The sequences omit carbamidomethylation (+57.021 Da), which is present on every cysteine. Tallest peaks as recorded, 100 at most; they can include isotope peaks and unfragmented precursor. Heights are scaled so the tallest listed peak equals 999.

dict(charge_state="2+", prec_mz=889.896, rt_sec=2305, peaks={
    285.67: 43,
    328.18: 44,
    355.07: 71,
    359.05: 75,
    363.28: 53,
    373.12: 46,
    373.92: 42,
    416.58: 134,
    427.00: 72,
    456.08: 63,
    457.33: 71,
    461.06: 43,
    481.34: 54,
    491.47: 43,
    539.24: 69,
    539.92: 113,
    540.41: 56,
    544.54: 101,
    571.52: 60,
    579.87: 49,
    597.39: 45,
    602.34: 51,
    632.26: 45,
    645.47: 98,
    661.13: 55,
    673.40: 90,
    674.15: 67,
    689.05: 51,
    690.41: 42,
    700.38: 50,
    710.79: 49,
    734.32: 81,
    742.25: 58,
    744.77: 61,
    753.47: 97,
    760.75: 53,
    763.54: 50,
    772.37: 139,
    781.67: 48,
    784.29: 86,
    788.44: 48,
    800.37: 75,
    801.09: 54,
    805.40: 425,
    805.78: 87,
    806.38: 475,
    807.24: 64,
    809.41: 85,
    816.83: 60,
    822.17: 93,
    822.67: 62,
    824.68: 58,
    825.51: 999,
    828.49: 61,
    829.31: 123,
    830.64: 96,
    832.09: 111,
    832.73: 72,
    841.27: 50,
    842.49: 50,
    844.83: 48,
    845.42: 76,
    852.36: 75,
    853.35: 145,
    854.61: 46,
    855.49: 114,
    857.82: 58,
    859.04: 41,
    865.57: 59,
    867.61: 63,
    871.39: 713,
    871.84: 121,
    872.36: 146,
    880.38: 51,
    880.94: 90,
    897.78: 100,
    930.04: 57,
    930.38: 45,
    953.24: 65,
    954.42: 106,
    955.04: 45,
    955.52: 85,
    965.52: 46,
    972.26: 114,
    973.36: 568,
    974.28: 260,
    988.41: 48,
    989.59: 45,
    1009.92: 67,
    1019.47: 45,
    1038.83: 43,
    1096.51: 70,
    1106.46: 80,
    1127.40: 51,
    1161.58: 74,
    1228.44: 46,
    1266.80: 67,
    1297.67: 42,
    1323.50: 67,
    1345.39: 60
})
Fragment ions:
y5 645.47
y9 1019.47
y14++ 784.29
b3 +NPM[Oxidation] 359.05
b6 +SNI 673.40
b7-H2O 742.25
b8-H2O 829.31
b10-NH3 988.41
parent-H2O++ 880.94
Assignment: NPM[Oxidation]SNISSASEENVQR
Reliability: strong
Modified residues: oxidation on M3 | Molecular formula: C69H115N23O30S | Monoisotopic mass: 1777.7901 Da | Bond coverage: 5 of 15 | Protein match: Methyltransferase domain-containing protein (AB1Y20_002631, A0AB34JBR0) | Taxon: Prymnesium parvum | Observed mass: 1777.777 Da

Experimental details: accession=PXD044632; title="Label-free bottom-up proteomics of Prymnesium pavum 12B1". The sample analysed here came from Prymnesium parvum. Sample details: strain: 12B1; material: lyophilized cell pellet; extract: tryptic peptides (urea/SDS lysate). Protease for the digest: trypsin. The instrument in this experiment was Orbitrap Fusion; ions were fragmented by CID. Fragment tolerance: 0.5 m/z.